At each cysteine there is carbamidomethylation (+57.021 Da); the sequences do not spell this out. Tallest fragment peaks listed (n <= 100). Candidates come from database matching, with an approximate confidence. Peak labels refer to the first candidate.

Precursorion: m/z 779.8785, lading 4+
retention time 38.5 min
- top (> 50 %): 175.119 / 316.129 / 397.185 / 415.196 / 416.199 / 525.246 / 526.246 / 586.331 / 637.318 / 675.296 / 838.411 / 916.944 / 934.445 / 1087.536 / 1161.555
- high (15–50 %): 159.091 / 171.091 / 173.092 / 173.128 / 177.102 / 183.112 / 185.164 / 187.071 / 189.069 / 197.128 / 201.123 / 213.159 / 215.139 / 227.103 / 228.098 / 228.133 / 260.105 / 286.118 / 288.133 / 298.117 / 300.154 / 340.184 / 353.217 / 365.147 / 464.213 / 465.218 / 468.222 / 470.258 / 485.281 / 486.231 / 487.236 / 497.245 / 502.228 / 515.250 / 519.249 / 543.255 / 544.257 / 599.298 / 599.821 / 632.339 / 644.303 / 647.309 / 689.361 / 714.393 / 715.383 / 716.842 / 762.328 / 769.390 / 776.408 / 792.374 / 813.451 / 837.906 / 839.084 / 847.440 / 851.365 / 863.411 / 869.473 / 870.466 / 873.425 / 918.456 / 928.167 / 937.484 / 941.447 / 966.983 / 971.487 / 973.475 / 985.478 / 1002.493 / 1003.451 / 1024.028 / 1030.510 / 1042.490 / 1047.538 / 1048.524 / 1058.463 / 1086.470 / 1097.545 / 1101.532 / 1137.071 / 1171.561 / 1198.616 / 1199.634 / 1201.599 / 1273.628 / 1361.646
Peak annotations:
y17++	916.944
y1+	175.119
y20++	1087.536
y18++	973.475
b2+	173.092
y5-NH3+	502.228
y16++	873.425
y15++	837.906
y21++	1137.071
b10+	1058.463
y22++	1201.599
y5+	519.249
y7+	769.390
y13++	716.842
y9+	941.447
y6+	632.339
y10+	1042.490
Plausible peptides:
1) TAGEEVQEVDIISAIEFDKTGDHLATGDR, 99%
Modifications: none
Elemental formula: C132H210N36O51
Monoisotopic mass: 3115.4946 Da
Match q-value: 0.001
Residues the ladder does not order: T1-A2, G3-Q7, I15-E16, F17-K19, G21-D22, A25-D28

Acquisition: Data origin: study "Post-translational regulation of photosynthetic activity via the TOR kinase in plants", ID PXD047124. Biological source: Nicotiana benthamiana. Conditions of this sample: material: leaf; treatment: AZD-8055 (TOR inhibitor); dose: 10 µM. Protease: trypsin. Fragmentation by HCD; spectra measured on Q Exactive.